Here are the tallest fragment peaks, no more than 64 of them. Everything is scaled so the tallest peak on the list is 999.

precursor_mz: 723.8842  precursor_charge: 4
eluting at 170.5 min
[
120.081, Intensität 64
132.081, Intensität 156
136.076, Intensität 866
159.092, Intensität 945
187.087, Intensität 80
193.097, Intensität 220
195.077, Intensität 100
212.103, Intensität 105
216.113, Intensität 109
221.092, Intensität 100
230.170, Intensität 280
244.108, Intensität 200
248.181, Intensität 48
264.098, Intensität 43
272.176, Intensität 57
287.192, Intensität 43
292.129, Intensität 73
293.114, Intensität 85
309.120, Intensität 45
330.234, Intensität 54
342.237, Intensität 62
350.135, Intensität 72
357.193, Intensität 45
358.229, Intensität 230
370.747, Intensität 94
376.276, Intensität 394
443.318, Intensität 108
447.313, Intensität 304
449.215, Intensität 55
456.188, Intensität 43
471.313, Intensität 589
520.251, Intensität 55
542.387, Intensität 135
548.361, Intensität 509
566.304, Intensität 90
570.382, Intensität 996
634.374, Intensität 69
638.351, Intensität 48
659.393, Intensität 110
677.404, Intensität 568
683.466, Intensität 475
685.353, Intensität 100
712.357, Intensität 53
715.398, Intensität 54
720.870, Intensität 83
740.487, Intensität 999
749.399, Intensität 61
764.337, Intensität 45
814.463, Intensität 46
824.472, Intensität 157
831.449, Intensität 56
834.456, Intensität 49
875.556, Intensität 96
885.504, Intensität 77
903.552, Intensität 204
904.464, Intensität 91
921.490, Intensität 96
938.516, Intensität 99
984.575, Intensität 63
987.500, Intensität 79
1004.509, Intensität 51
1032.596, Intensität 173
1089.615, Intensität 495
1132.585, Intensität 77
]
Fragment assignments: 376.276 y1 +K(+229.16) | 447.313 y2 +A | 548.361 y3 +T | 677.404 y4 +E | 824.472 y5 +F | 938.516 y6 +N | 287.192 b1 +(+229.16)-G | 358.229 b2 +A | 471.313 b3 +L | 570.382 b4 +V | 683.466 b5 +L | 740.487 b6 +G | 903.552 b7 +Y | 1032.596 b8 +E | 1089.615 b9 +G | 659.393 y4-H2O | 921.490 y6-NH3 | 330.234 a2 | 443.318 a3 | 542.387 a4 | 875.556 a7 | 193.097 int GY-CO | 216.113 int GW-CO | 221.092 int GY | 244.108 int GW | 292.129 int YQ | 293.114 int YE | 350.135 int GYE | 357.193 int GWL | 120.081 imm. F | 136.076 imm. Y | 159.092 imm. W | 230.170 cleaved tag
Top candidate: (+229.16)-GALVLGYEGWLAGYQM(+15.99)NFETAK(+229.16), 90%
Molecular formula: C128[13C]8H204N28[15N]2O37S
Theoretical neutral mass: 2891.4933 Da
Precursor error: +5.0 ppm
Bonds covered: 15 of 21
From protein: Non-selective voltage-gated ion channel VDAC1 (VDAC1, P21796)
Location: 140-161
Order not shown by the fragments: W10-M16

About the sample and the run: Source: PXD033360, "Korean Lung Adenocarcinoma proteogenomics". This one is from Homo sapiens. Experimental condition: material: lung tissue; clinical group: never-smoker lung adenocarcinoma without EGFR or ALK alteration; extract: tryptic peptides, high-pH reversed-phase fraction, global proteome; fraction: 21. The proteins underwent trypsin digestion. Spectra were recorded on Q Exactive using HCD fragmentation.